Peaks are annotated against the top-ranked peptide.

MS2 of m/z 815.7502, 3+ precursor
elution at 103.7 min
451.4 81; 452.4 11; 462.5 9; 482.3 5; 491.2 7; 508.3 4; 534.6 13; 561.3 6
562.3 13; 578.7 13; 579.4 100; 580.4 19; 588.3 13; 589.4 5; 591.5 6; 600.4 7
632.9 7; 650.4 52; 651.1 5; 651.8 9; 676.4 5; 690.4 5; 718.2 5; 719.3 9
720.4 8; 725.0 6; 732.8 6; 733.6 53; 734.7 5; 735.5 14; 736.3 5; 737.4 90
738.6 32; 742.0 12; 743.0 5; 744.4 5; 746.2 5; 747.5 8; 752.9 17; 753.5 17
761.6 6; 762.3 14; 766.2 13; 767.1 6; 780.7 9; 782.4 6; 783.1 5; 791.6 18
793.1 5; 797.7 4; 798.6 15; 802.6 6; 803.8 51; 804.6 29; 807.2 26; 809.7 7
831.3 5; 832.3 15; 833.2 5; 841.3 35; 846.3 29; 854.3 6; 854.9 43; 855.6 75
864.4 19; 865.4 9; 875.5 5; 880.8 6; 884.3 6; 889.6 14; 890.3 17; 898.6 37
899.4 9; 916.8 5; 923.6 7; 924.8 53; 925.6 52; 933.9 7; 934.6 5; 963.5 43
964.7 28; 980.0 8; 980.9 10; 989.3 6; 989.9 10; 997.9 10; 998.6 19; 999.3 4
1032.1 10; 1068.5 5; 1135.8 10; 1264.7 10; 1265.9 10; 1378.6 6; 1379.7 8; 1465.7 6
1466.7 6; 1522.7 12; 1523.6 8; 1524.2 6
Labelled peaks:
579.4	y2
737.4	y4
451.4	y1
733.6	b10++
924.8	b14-H2O++
650.4	y3
963.5	b5
854.9	b12++
898.6	b13++
738.6	y4 isotope
864.4	b4
580.4	y2 isotope
791.6	y12++
752.9	b11-H2O++
762.3	b11++
889.6	b13-H2O++
735.5	b3
588.3	b2
534.6	y7++
562.3	y2-NH3
1522.7	b11
742.0	y11++
452.4	y1 isotope
1264.7	b8
997.9	b15++
865.4	b4 isotope
719.3	y4-H2O
462.5	y5++
1523.6	b11 isotope
933.9	b14++
923.6	y5
632.9	b8++
1378.6	b9
591.5	y8++
1465.7	b10
1466.7	b10 isotope
589.4	b2 isotope
736.3	b3 isotope
Putative peptide: [TMTpro]-PWFEVGDENSGWSAQK[TMTpro] (confidence 0.99)
Elemental formula: C99[13C]14H163N23[15N]4O33
Theoretical neutral mass: 2444.2258 Da
Intensity explained: 55%
Backbone bonds with an ion: 12 of 15
Protein match: General vesicular transport factor p115 (USO1, O60763)
Position in protein: 261-276
Organism: Homo sapiens
Precursor neutral mass: 2444.229 Da
Stretches of unproven order: P1-W2, G6-E8

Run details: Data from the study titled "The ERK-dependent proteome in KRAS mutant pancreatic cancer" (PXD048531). Species: Homo sapiens. Digestion enzyme: trypsin. Mass spectrometer Orbitrap Fusion Lumos, fragmentation CID. Fragment masses are of low resolution, good to about 0.5 m/z.